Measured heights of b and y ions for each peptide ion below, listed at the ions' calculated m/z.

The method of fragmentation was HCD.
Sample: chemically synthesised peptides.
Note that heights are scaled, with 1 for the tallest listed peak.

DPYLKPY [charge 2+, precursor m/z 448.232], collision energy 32
182.081(0.030) <y1>
213.087(0.160) <b2>
279.134(1.000) <y2>
342.192(0.020) <y5 2+>
376.150(0.100) <b3>
390.718(0.340) <y6 2+>
407.229(0.270) <y3>
489.234(0.020) <b4>
520.313(0.190) <y4>
683.376(0.180) <y5>
780.429(0.010) <y6>

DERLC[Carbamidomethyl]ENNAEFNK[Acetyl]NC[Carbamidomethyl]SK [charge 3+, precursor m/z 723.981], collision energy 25
147.113(0.070) <y1>
234.145(0.110) <y2>
245.077(0.020) <b2>
339.666(0.030) <y5 2+>
394.175(0.150) <y3>
396.687(0.060) <y6 2+>
401.178(0.030) <b3>
402.171(0.020) <b6 2+>
459.193(0.100) <b7 2+>
470.221(0.380) <y7 2+>
508.218(0.430) <y4>
514.262(0.110) <b4>
516.214(0.580) <b8 2+>
551.733(0.900) <b9 2+>
570.261(0.080) <y9 2+>
616.254(0.220) <b10 2+>
627.283(0.020) <y10 2+>
674.293(0.150) <b5>
678.324(0.280) <y5>
792.367(0.550) <y6>
803.335(0.210) <b6>
831.862(0.130) <b13 2+>
888.884(0.020) <b14 2+>
917.378(0.230) <b7>
939.435(1.000) <y7>
968.899(0.020) <b15 2+>
1031.421(0.180) <b8>
1068.478(0.640) <y8>
1102.458(0.220) <b9>
1139.515(0.120) <y9>
1231.501(0.280) <b10>

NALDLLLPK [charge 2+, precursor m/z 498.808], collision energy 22
147.113(0.020) <y1>
186.087(0.580) <b2>
244.166(0.370) <y2>
299.171(0.270) <b3>
357.250(0.150) <y3>
406.268(0.040) <y7 2+>
414.198(0.050) <b4>
441.787(0.050) <y8 2+>
470.334(0.080) <y4>
527.282(0.040) <b5>
583.418(0.110) <y5>
640.366(0.080) <b6>
698.445(0.670) <y6>
753.451(0.060) <b7>
811.529(1.000) <y7>
882.566(0.070) <y8>

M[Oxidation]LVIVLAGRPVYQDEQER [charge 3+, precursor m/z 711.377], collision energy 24
175.119(0.020) <y1>
261.127(0.320) <b2>
360.195(0.560) <b3>
473.279(0.130) <b4>
485.299(0.020) <b9 2+>
561.263(0.030) <y4>
572.348(0.080) <b5>
660.321(0.020) <y10 2+>
676.290(0.010) <y5>
685.432(0.030) <b6>
688.831(0.270) <y11 2+>
724.350(0.290) <y12 2+>
756.469(0.030) <b7>
780.892(0.450) <y13 2+>
830.426(0.600) <y14 2+>
886.968(1.000) <y15 2+>
936.502(0.500) <y16 2+>
993.044(0.030) <y17 2+>
1163.533(0.020) <y9>

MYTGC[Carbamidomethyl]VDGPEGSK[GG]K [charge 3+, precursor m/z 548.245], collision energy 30
147.113(0.210) <y1>
238.645(0.050) <y3 2+>
295.111(0.330) <b2>
380.203(0.800) <y6 2+>
389.251(0.150) <y2>
396.159(0.110) <b3>
408.714(0.270) <y7 2+>
476.283(0.260) <y3>
515.762(0.050) <y9 2+>
533.304(1.000) <y4>
595.777(0.120) <y10 2+>
613.211(0.240) <b5>
624.288(0.150) <y11 2+>
662.347(0.430) <y5>
674.812(0.350) <y12 2+>
756.343(0.190) <y13 2+>
759.400(0.580) <y6>
816.421(0.680) <y7>
884.328(0.080) <b8>
931.448(0.710) <y8>
1030.516(0.200) <y9>
1247.568(0.040) <y11>

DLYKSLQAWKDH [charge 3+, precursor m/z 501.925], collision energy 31
156.077(0.330) <y1>
200.103(0.020) <y3 2+>
229.118(0.260) <b2>
271.104(0.240) <y2>
293.143(0.080) <y4 2+>
328.661(0.100) <y5 2+>
392.182(0.040) <b3>
392.690(0.040) <y6 2+>
399.199(0.250) <y3>
424.729(0.030) <b7 2+>
449.233(0.030) <y7 2+>
492.749(0.180) <y8 2+>
520.277(0.030) <b4>
556.796(0.450) <y9 2+>
585.278(0.280) <y4>
607.309(0.070) <b5>
638.328(1.000) <y10 2+>
656.315(0.390) <y5>
674.848(0.030) <b11 2+>
694.870(0.020) <y11 2+>
720.393(0.080) <b6>
784.374(0.060) <y6>
848.451(0.040) <b7>
897.458(0.040) <y7>
919.488(0.020) <b8>
984.490(0.170) <y8>

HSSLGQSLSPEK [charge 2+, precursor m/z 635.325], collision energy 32
147.113(0.270) <y1>
225.098(0.880) <b2>
276.155(0.100) <y2>
312.130(0.090) <b3>
349.167(0.020) <b7 2+>
373.208(1.000) <y3>
425.214(0.090) <b4>
449.225(0.030) <b9 2+>
460.240(0.400) <y4>
482.236(0.050) <b5>
573.324(0.060) <y5>
610.294(0.110) <b6>
660.356(0.120) <y6>
697.326(0.090) <b7>
788.415(0.030) <y7>
810.410(0.110) <b8>
845.436(0.230) <y8>
897.442(0.240) <b9>
958.520(0.100) <y9>
1045.552(0.430) <y10>
1123.538(0.060) <b11>
1132.584(0.470) <y11>

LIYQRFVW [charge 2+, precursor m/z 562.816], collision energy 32
205.097(0.130) <y1>
227.175(0.120) <b2>
304.166(0.020) <y2>
337.703(0.020) <b5 2+>
390.239(0.020) <b3>
449.732(0.010) <y6 2+>
607.335(0.060) <y4>
674.398(0.050) <b5>
735.394(0.150) <y5>
821.467(0.080) <b6>
898.457(1.000) <y6>
920.535(0.110) <b7>
1011.541(0.100) <y7>

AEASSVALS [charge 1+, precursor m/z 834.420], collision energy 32
201.087(0.920) <b2>
219.134(0.160) <y2>
272.124(1.000) <b3>
290.171(0.040) <y3>
359.156(0.320) <b4>
389.239(0.030) <y4>
446.188(0.160) <b5>
545.257(0.320) <b6>
616.294(0.180) <b7>
729.378(0.010) <b8>

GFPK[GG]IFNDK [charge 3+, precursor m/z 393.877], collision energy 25
147.113(0.110) <y1>
205.097(0.110) <b2>
262.140(0.050) <y2>
376.183(0.060) <y3>
439.740(0.020) <y6 2+>
459.745(0.100) <b7 2+>
488.267(1.000) <y7 2+>
523.251(0.120) <y4>
636.335(0.090) <y5>
878.473(0.040) <y6>

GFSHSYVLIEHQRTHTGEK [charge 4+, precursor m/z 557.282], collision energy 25
147.113(0.151) <y1>
205.097(0.101) <b2>
340.145(0.051) <b6 2+>
365.188(0.121) <y9 3+>
389.680(0.071) <b7 2+>
429.188(0.061) <b4>
434.225(0.081) <y4>
445.897(0.172) <y11 3+>
446.222(0.162) <b8 2+>
478.749(0.131) <y8 2+>
483.592(0.242) <y12 3+>
502.764(0.051) <b9 2+>
516.220(0.040) <b5>
516.615(0.091) <y13 3+>
547.279(0.414) <y9 2+>
599.980(0.131) <y15 3+>
611.800(0.879) <y10 2+>
635.814(0.040) <b11 2+>
645.666(0.293) <y16 3+>
668.342(1.000) <y11 2+>
674.677(0.778) <y17 3+>
679.283(0.151) <b6>
694.005(0.374) <b18 3+>
723.699(0.040) <y18 3+>
724.884(0.869) <y12 2+>
774.418(0.111) <y13 2+>
778.352(0.485) <b7>
855.950(0.051) <y14 2+>
891.436(0.293) <b8>
899.466(0.111) <y15 2+>
1133.563(0.051) <b10>

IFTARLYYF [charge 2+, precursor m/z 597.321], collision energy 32
166.086(0.230) <y1>
261.160(0.110) <b2>
329.150(0.170) <y2>
589.346(0.060) <b5>
702.430(0.060) <b6>
761.398(0.040) <y5>
832.435(0.120) <y6>
865.493(0.280) <b7>
933.483(1.000) <y7>
1028.556(0.140) <b8>
1080.551(0.360) <y8>